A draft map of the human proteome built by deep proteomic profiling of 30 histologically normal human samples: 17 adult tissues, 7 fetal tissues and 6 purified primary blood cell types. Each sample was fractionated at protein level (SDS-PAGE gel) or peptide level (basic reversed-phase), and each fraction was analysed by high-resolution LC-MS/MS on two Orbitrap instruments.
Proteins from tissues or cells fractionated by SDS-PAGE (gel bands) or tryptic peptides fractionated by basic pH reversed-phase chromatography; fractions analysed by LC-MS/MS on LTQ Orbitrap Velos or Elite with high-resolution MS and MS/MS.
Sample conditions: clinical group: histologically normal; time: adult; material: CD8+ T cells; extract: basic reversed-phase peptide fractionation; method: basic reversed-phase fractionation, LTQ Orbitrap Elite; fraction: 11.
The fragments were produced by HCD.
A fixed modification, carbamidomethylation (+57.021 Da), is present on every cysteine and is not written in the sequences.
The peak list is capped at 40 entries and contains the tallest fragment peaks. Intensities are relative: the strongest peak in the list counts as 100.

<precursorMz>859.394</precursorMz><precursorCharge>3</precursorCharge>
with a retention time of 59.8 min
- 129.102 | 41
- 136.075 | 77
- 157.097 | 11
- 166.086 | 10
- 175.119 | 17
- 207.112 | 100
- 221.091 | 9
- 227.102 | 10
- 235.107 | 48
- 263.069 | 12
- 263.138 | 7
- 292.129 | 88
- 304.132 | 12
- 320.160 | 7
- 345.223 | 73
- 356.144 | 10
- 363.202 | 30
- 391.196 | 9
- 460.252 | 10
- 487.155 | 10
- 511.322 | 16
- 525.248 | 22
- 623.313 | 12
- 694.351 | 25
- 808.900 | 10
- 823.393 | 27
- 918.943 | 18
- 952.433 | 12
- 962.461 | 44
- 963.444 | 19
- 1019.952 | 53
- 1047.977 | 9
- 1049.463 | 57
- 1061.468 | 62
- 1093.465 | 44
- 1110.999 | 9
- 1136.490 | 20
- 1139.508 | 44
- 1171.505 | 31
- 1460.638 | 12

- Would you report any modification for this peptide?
  Yes, specifically oxidation on M5.

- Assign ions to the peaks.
  207.112 (a2+); 292.129 (b3+); 136.075 (immonium Y); 345.223 (y3+); 235.107 (b2+); 962.461 (y17++); 129.102 (int. GV-CO); 363.202 (a4+); 823.393 (y7+); 694.351 (y6+); 525.248 (y9++); 918.943 (y16++); 175.119 (y1+); 623.313 (y5+); 304.132 (int. GVM(ox)); 952.433 (y8+); 263.069 (int. M(ox)D); 157.097 (int. GV); 808.900 (y14++); 460.252 (y4+); 227.102 (int. PE); 356.144 (int. PEE); 391.196 (b4+); 221.091 (int. YG); 320.160 (int. YGV)

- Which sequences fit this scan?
  1. AYGVM(ox)DSGYRPNLSPEEAYDLGR	0.99

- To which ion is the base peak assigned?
  mz=207.112; ion=a2+; description=the first 2 residues (AY), charge 1+, minus CO

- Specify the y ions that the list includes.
  y1, y3, y4, y5, y6, y7, y8, y9, y14, y16 and y17.